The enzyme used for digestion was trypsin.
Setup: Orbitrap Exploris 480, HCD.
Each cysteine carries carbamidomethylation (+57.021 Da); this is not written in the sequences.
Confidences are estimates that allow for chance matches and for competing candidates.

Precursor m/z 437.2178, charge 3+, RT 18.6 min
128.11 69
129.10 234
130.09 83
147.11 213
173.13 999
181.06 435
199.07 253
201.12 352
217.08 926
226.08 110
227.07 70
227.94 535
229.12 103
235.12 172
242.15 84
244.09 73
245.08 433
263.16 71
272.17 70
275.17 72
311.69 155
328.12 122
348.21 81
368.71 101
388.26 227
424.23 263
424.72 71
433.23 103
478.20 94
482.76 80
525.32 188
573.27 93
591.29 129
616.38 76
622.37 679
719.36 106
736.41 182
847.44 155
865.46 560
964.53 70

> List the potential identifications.
DETVENPHLQK (prob. 0.99)

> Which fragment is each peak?
129.10 [y1-H2O], 130.09 [y1-NH3], 147.11 [y1], 173.13 [internal TV-CO], 201.12 [internal TV], 217.08 [a2], 226.08 [internal EN-H2O], 227.07 [b2-H2O], 229.12 [internal VE], 235.12 [internal PH], 242.15 [internal LQ], 244.09 [internal EN], 245.08 [b2], 263.16 [y4 2+], 275.17 [y2], 311.69 [y5 2+], 328.12 [b3-H2O], 348.21 [internal PHL], 368.71 [y6 2+], 388.26 [y3], 424.23 [y7-H2O 2+], 424.72 [y7-NH3 2+], 433.23 [y7 2+], 478.20 [internal ENPH], 482.76 [y8 2+], 525.32 [y4], 573.27 [b10-H2O 2+], 622.37 [y5], 736.41 [y6], 847.44 [y7-H2O], 865.46 [y7], 964.53 [y8]

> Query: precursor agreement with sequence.
The calculated value is m/z 437.2176, and the resulting error is +0.4 ppm.

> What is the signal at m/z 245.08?
m/z 245.08 is assigned as b2, that is, the first 2 residues (DE), charge 1+.